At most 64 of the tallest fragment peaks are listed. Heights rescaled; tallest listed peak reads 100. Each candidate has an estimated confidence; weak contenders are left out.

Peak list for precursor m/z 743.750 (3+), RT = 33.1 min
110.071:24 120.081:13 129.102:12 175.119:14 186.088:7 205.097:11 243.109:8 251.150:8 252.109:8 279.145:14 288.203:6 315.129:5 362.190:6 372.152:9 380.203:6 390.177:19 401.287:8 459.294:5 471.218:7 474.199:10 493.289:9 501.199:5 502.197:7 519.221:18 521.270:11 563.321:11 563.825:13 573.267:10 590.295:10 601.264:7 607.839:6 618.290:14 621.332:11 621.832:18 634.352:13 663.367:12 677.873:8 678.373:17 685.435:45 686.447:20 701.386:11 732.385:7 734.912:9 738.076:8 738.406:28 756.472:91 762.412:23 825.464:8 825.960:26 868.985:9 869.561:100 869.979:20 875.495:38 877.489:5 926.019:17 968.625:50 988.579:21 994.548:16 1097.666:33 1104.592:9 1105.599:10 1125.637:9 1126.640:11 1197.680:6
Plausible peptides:
1) KNHLSPGLWAHLIQLSGTTR, probability 0.99
Mods: none
Backbone bonds with an ion: 10 of 19
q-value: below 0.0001
Observed mass: 2228.228 Da
Residues whose order the peaks leave open: K1-H3, P6-A10, S16-T19
Explained peaks: 875.495 [y8]; 110.071 [Imm-H]; 762.412 [y7]; 988.579 [y9]; 175.119 [y1]; 563.825 [y10²⁺ 13C]; 634.352 [y6]; 621.332 [b11²⁺]; 1126.640 [y10 13C]; 521.270 [y5]; 563.321 [y10²⁺]; 1105.599 [b10 13C]; 1125.637 [y10]; 868.985 [y16²⁺]; 493.289 [b4]; 1104.592 [b10]; 738.076 [precursor-NH3³⁺]; 677.873 [b12²⁺]; 825.464 [y15²⁺]; 362.190 [b3-H2O]; 380.203 [b3]
Probable co-eluting peptide: FGGQEVIAGNIIIR (2+), giving 205.097 [b2]; 288.203 [y2]; 390.177 [b4]; 401.287 [y3]; 519.221 [b5]; 618.290 [b6]; 685.435 [y6]; 756.472 [y7]; 869.561 [y8]; 968.625 [y9]; 1097.666 [y10]

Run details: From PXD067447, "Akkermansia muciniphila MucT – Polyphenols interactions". Sample species: Akkermansia muciniphila ATCC BAA-835. The sample: strain: MucT (ATCC BAA-835); material: cells; medium: basal medium; treatment: vehicle control; time: 12 h. Digestion enzyme: trypsin. Acquired on Orbitrap Exploris 480 with HCD.